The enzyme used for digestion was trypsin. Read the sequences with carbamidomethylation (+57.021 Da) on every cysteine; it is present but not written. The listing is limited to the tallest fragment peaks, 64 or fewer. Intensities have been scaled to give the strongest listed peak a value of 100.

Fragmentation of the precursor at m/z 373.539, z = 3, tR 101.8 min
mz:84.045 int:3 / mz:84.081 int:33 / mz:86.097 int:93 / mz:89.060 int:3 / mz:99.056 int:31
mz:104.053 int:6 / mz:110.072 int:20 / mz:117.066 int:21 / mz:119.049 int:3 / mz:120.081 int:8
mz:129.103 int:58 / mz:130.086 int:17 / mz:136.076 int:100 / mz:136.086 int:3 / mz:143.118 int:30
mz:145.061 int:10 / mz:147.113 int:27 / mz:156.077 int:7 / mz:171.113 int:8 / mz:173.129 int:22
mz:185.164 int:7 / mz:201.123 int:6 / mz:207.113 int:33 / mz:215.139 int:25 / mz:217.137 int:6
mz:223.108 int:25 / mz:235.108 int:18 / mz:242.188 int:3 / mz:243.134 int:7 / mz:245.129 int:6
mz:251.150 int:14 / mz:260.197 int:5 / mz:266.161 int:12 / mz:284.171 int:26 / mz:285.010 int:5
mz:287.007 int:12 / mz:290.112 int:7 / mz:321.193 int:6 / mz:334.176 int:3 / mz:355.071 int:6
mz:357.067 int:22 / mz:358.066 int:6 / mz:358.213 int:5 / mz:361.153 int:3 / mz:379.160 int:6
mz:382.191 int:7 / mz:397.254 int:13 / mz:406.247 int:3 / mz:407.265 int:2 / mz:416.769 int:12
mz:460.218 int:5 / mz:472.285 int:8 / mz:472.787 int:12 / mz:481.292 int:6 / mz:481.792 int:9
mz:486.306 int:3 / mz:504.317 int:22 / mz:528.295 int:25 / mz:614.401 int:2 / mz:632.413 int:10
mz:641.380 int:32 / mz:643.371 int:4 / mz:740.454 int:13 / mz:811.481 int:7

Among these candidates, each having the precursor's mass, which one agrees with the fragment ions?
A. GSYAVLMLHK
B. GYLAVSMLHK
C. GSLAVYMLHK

It's A: GSYAVLMLHK. Matched b and y ions by option: 11 for A, 5 for B and 5 for C.

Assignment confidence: 99%
Identified fragments:
84.081  K-NH3 immonium
86.097  L/I immonium
104.053  M immonium
110.072  H immonium
117.066  a2
129.103  y1-H2O
130.086  y1-NH3
136.076  Y immonium
143.118  int. AV-CO
145.061  b2
147.113  y1
171.113  int. AV
207.113  int. YA-CO
235.108  int. YA
251.150  int. LH
266.161  y2-H2O
284.171  y2
290.112  b3-H2O
321.193  y5++
334.176  int. YAV
358.213  int. LML
361.153  b4-H2O
379.160  b4
382.191  int. MLH
397.254  y3
406.247  y7++
460.218  b5-H2O
528.295  y4
641.380  y5
740.454  y6
811.481  y7